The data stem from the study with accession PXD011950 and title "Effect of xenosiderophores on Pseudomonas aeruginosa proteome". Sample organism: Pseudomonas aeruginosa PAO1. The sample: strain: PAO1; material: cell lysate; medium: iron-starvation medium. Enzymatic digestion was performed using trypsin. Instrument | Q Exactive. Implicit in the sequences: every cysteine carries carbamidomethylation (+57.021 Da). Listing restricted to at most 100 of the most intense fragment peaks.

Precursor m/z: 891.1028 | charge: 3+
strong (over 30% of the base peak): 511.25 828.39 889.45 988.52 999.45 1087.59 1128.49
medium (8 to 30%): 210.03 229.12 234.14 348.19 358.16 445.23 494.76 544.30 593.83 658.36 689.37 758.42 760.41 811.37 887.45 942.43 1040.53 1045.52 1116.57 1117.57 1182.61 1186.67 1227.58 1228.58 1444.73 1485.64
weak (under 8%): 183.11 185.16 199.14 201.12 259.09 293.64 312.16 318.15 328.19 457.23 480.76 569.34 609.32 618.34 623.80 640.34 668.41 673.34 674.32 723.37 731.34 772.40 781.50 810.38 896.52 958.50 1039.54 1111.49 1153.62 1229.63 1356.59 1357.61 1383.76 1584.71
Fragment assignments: y2 at 234.14; y3 at 348.19; y4 at 511.25; y5 at 674.32; y6 at 731.34; y7 at 828.39; y8 at 942.43; y9 at 999.45; y10 at 1128.49; y11 at 1227.58; y12 at 1356.59; y13 at 1485.64; y14 at 1584.71; b6 at 618.34; b7 at 689.37; b8 at 760.41; b9 at 889.45; b9^2 at 445.23; b10 at 988.52; b10^2 at 494.76; b11 at 1087.59; b11^2 at 544.30; b12 at 1186.67; b12^2 at 593.83; b13^2 at 658.36; b14 at 1444.73; b15^2 at 772.40; y7-H2O at 810.38; y7-NH3 at 811.37; int VV at 199.14; int EV-CO at 201.12; int EV at 229.12; int EE at 259.09; int PGY at 318.15; int EVV at 328.19; int VEE at 358.16; int VVEE at 457.23; y11 isotope at 1228.58
Ranking:
- AQHPLAAAEVVVEEVEGNPGYYNSK	near certain, 99%
Modifications: none; Molecular formula: C118H179N31O40; Precursor error: -2.2 ppm; Intensity explained: 78%; Backbone bonds with an ion: 18 of 24; Neutral mass: 2670.287 Da; Order not fixed by the main ion series: A1-A6, S24-K25